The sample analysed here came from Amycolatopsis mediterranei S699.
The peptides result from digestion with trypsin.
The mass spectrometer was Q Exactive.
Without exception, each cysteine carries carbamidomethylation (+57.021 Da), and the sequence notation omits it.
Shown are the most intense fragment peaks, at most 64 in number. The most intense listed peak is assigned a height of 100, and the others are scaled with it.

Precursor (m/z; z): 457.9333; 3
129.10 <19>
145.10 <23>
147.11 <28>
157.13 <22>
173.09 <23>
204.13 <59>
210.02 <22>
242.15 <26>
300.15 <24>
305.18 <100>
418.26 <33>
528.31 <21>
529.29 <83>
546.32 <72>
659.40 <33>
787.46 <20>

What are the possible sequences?
ATLEGLGAIQLTGK (high)

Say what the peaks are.
129.10  y1-H2O
145.10  a2
147.11  y1
173.09  b2
204.13  y2
242.15  internal-IQ
300.15  internal-LEG
305.18  y3
418.26  y4
528.31  y5-H2O
529.29  y5-NH3
546.32  y5
659.40  y6
787.46  y8

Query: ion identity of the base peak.
mz=305.18; ion=y3; description=the last 3 residues (TGK), charge 1+